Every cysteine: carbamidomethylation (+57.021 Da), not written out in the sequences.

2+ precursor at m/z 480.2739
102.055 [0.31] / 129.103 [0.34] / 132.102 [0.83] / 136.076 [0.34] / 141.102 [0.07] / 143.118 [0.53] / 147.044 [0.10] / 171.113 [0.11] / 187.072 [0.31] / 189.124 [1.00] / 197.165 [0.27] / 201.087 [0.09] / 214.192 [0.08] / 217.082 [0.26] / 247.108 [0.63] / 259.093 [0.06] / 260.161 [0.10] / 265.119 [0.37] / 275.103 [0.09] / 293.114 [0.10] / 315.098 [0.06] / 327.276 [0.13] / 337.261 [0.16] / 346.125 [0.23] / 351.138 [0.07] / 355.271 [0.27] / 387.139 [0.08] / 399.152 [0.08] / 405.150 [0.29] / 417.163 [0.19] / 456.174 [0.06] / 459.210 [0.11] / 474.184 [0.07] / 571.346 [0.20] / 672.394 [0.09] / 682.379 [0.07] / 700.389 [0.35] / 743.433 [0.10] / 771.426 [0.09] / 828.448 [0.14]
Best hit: KIISEEAGL (confidence 99%)
PTMs: none | Mass error: -0.3 ppm | Cleavages seen: 5 of 8 | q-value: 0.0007 | Protein: CSD domain-containing protein (cey-3, P91398) | Location: 233-241 | Species: Caenorhabditis elegans
Peak labels:
102.055 [0.31] = imm E / 129.103 [0.34] = ? / 132.102 [0.83] = y1 / 136.076 [0.34] = ? / 141.102 [0.07] = ? / 143.118 [0.53] = ? / 147.044 [0.10] = ? / 171.113 [0.11] = y2-H2O / 187.072 [0.31] = ? / 189.124 [1.00] = y2 / 197.165 [0.27] = ? / 201.087 [0.09] = ? / 214.192 [0.08] = a2 / 217.082 [0.26] = ? / 247.108 [0.63] = ? / 259.093 [0.06] = ? / 260.161 [0.10] = y3 / 265.119 [0.37] = ? / 275.103 [0.09] = ? / 293.114 [0.10] = ? / 315.098 [0.06] = ? / 327.276 [0.13] = a3 / 337.261 [0.16] = b3-H2O / 346.125 [0.23] = internal SEE / 351.138 [0.07] = ? / 355.271 [0.27] = b3 / 387.139 [0.08] = ? / 399.152 [0.08] = ? / 405.150 [0.29] = ? / 417.163 [0.19] = internal SEEA / 456.174 [0.06] = ? / 459.210 [0.11] = internal ISEE / 474.184 [0.07] = ? / 571.346 [0.20] = b5 / 672.394 [0.09] = a6 / 682.379 [0.07] = b6-H2O / 700.389 [0.35] = b6 / 743.433 [0.10] = a7 / 771.426 [0.09] = b7 / 828.448 [0.14] = b8

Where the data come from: Source species: Caenorhabditis elegans. The sample: strain: syp-4::ha(ie29); gfp::cosa-1(meIs8); genotype: HA-tagged SYP-4, GFP-tagged COSA-1; material: meiotic nuclei from germline; time: young adult (48 hours after L1); medium: peptone-enriched nematode growth medium with E. coli OP50; treatment: bait: anti-HA antibody (SYP-4::HA); extract: anti-HA immunoprecipitation, in-gel digestion. Protease for the digest: chymotrypsin.